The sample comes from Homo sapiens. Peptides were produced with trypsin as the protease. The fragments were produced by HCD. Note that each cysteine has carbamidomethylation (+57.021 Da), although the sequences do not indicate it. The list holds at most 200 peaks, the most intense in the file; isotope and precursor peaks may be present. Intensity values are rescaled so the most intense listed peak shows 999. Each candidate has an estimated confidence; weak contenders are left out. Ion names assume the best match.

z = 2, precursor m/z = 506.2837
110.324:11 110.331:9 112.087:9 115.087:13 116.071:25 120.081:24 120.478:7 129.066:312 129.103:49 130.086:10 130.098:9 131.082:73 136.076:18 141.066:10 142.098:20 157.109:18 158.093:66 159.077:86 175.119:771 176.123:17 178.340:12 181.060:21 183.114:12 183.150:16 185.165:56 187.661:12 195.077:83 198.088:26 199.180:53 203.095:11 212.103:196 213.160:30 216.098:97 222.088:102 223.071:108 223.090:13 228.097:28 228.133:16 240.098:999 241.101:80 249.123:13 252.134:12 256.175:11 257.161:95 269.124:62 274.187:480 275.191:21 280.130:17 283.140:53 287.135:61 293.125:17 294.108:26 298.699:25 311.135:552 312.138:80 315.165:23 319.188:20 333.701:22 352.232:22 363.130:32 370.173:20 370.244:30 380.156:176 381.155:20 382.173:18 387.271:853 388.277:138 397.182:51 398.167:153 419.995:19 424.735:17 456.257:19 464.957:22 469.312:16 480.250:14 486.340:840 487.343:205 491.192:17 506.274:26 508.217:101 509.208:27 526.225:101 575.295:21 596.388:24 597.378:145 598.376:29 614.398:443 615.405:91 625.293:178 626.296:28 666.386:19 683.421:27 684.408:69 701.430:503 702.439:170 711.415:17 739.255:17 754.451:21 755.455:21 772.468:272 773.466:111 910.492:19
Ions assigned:
175.12 → y1 +R
274.19 → y2 +V
387.27 → y3 +L
486.34 → y4 +V
614.40 → y5 +Q
701.43 → y6 +S
772.47 → y7 +A
240.10 → b2 +[Gln->pyro-Glu]-QQ
311.14 → b3 +A
398.17 → b4 +S
526.23 → b5 +Q
625.29 → b6 +V
157.11 → y1-H2O
158.09 → y1-NH3
256.18 → y2-H2O
257.16 → y2-NH3
370.24 → y3-NH3
469.31 → y4-NH3
597.38 → y5-NH3
683.42 → y6-H2O
684.41 → y6-NH3
754.45 → y7-H2O
222.09 → b2-H2O
223.07 → b2-NH3
293.13 → b3-H2O
294.11 → b3-NH3
380.16 → b4-H2O
508.22 → b5-H2O
212.10 → a2
283.14 → a3
370.17 → a4
131.08 → internal AS-CO
141.07 → internal AS-H2O
159.08 → internal AS
185.17 → internal VL-CO
198.09 → internal SQ-H2O
213.16 → internal VL
216.10 → internal SQ
228.13 → internal QV
269.12 → internal QAS-H2O
287.14 → internal QAS
315.17 → internal SQV
112.09 → immonium R-NH3
176.12 → y1 M+1
223.09 → b2-H2O M+1
241.10 → b2 M+1
275.19 → y2 M+1
312.14 → b3 M+1
381.16 → b4-H2O M+1
388.28 → y3 M+1
487.34 → y4 M+1
598.38 → y5-NH3 M+1
615.41 → y5 M+1
626.30 → b6 M+1
702.44 → y6 M+1
773.47 → y7 M+1
Assignment: [Gln->pyro-Glu]-QQASQVLVR
Probability: 0.99
Runners-up: n/a
Modifications: cyclisation to pyroglutamate on the N-terminus
Chemical formula: C43H74N14O14
Calculated monoisotopic mass: 1010.5509 Da
Matched intensity: 87%
Backbone bonds with an ion: 7 of 8
Species: Homo sapiens
Neutral mass: 1010.553 Da
Order taken from the database: Q1-Q2